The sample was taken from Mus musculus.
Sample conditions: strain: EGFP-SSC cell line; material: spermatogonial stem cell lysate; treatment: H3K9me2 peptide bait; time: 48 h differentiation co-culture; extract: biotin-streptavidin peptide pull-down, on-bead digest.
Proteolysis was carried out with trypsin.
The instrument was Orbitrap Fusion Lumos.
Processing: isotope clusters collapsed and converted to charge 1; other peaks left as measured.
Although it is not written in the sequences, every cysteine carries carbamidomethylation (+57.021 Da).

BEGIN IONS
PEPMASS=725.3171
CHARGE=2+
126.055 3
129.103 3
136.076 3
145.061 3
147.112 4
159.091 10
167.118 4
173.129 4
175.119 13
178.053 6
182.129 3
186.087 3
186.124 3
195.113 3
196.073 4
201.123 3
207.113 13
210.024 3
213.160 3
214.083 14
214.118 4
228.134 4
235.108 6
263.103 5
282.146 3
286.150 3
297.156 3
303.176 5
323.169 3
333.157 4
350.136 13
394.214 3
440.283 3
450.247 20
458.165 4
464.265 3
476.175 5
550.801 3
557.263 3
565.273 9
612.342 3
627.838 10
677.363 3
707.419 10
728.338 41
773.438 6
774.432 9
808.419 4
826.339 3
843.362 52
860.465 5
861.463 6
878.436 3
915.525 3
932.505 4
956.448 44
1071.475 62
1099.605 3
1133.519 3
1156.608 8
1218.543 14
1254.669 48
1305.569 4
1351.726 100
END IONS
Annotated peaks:
| m/z | ion |
|---|---|
| 136.076 | imm. Y |
| 145.061 | b2 |
| 175.119 | y1 |
| 207.113 | int SF-CO |
| 214.083 | b3-H2O |
| 235.108 | int SF |
| 263.103 | int FD |
| 286.150 | y2-NH3 |
| 303.176 | y2 |
| 350.136 | int SFD |
| 450.247 | y3 |
| 476.175 | b5-H2O |
| 565.273 | y4 |
| 728.338 | y5 |
| 826.339 | y6-NH3 |
| 843.362 | y6 |
| 956.448 | y7 |
| 1071.475 | y8 |
| 1218.543 | y9 |
| 1305.569 | y10 |
Possible identities:
1) GSSFDLDYDFQR, probability 99%
Mods: none | Formula: C64H88N16O23 | Calculated mass: 1448.6208 Da | Cleavages seen: 10 of 11 | Taxon: Mus musculus | Peptide ends: one end was not made by the enzyme